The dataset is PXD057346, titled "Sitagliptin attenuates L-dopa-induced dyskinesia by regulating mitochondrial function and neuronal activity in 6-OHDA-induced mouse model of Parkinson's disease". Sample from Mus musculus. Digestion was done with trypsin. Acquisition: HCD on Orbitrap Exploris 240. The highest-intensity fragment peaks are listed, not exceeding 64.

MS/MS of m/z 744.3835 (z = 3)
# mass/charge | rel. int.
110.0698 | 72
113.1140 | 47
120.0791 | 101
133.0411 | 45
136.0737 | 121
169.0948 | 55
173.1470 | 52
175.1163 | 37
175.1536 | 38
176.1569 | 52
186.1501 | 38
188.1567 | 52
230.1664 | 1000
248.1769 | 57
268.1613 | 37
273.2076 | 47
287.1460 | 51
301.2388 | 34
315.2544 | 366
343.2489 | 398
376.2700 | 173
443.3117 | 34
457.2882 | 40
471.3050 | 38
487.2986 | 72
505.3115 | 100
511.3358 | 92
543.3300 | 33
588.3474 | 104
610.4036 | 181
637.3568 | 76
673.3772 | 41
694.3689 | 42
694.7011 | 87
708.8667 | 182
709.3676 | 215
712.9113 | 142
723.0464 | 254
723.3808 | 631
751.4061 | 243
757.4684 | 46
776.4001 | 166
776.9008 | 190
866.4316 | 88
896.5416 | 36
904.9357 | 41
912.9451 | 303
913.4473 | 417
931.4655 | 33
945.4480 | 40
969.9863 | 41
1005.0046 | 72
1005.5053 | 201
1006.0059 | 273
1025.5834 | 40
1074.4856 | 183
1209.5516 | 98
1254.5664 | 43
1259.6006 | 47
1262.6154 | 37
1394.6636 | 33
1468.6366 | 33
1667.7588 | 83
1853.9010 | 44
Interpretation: (tmt)-LPAVFREC(cam)VDYM(ox)EK(tmt) (confidence 99%)
Modified residues: a TMT 6/10/11-plex tag on the N-terminus, carbamidomethylation on C8, oxidation on M12 and a TMT 6/10/11-plex tag on K14 | Formula: C94[13C]8H161N21[15N]2O28S2 | Calculated mass: 2230.1532 Da | Precursor error: -11.0 ppm | Backbone bonds with an ion: 8 of 13 | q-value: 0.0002 | Organism: Mus musculus | Measured neutral mass: 2230.129 Da
Labelled peaks: {"120.0791": "immonium F", "133.0411": "immonium C(cam)", "136.0737": "immonium Y", "230.1664": "intact tag", "268.1613": "internal PAV", "315.2544": "a1", "343.2489": "b1", "376.2700": "y1", "457.2882": "b6 2+", "487.2986": "y2-H2O", "505.3115": "y2", "511.3358": "b3", "588.3474": "y3-CH4SO", "610.4036": "b4", "708.8667": "b10 2+", "709.3676": "b10 2+ isotope", "723.0464": "parent-CH4SO 3+", "723.3808": "parent-CH4SO 3+ isotope", "751.4061": "y4-CH4SO", "757.4684": "b5", "866.4316": "y5-CH4SO", "896.5416": "b6-NH3", "1025.5834": "b7-NH3", "1254.5664": "y8-CH4SO"}